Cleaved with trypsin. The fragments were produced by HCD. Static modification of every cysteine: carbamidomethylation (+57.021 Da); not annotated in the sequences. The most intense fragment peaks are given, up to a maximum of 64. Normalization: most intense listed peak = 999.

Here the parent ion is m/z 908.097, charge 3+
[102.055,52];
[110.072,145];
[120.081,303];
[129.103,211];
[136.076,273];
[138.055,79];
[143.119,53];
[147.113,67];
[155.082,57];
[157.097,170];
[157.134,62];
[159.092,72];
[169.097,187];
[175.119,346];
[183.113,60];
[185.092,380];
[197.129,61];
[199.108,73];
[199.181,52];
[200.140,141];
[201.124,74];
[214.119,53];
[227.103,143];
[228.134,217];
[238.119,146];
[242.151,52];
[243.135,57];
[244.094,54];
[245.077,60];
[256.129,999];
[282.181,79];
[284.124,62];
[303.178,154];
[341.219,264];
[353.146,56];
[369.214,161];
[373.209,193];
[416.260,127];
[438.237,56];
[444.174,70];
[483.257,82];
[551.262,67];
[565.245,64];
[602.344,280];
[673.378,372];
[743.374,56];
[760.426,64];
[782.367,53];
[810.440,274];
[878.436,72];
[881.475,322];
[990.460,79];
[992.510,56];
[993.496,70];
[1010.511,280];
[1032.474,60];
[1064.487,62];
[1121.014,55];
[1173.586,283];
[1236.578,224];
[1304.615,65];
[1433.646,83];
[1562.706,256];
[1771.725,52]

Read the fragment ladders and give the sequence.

Precursor at m/z 908.097 and 3+, hence neutral mass 2721.269 Da.

From the C-terminus, the y series, with water plus one proton (19.018) as its origin:
y1 175.119: +156.101 = R
y2 303.178: +128.059 = Q
y3 416.260: +113.082 = L/I
y4 602.344: +186.084 = W
y5 673.378: +71.034 = A
y6 810.440: +137.062 = H
y7 881.475: +71.035 = A
y8 1010.511: +129.036 = E
y9 1173.586: +163.075 = Y
y10 1304.615: +131.029 = M
y12 1562.706: +258.091 = perhaps E + E
The last y ion falls 1159.57 short of MH+, which corresponds to an unresolved gap

b ladder, read from the N-terminal end, beginning with a proton (1.007):
b2 185.092: +184.085 = a gap that fits P + S (order open)
b3 256.129: +71.037 = A
b4 369.214: +113.085 = L/I
b5 483.257: +114.043 = N
b7 743.374: +260.117 = a gap that fits L/I + M(+15.99), or P + Y (order open)

Given the precursor mass, the b ion at 743.374 and the y ion at 1562.706 break bonds that are 417.20 apart: an unresolved gap

Partial sequence: (184.085 Da)ALN(260.117 Da)(417.20 Da)(258.091 Da)MYEAHAWLQR. L = Leu or Ile.

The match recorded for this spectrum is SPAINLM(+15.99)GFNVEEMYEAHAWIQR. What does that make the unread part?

184.085 = SP (calculated 184.085)
260.117 = LM(+15.99) (calculated 260.119)
417.20 = GFNV (calculated 417.201)
258.091 = EE (calculated 258.085)
Total: 2721.268 Da calculated, 2721.269 Da from the precursor.

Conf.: 0.99
Interpreted peaks:
- 102.06: imm E
- 110.07: imm H
- 120.08: imm F
- 136.08: imm Y
- 157.10: a2+
- 159.09: imm W
- 169.10: internal-PA
- 175.12: y1+
- 185.09: b2+
- 214.12: internal-NV
- 228.13: a3+
- 238.12: b3-H2O+
- 242.15: internal-IQ
- 256.13: b3+
- 282.18: internal-PAI
- 303.18: y2+
- 341.22: a4+
- 369.21: b4+
- 416.26: y3+
- 483.26: b5+
- 602.34: y4+
- 673.38: y5+
- 743.37: b7+
- 810.44: y6+
- 881.48: y7+
- 990.46: y16++
- 992.51: y8-H2O+
- 993.50: y8-NH3+
- 1010.51: y8+
- 1173.59: y9+
- 1304.62: y10+
- 1562.71: y12+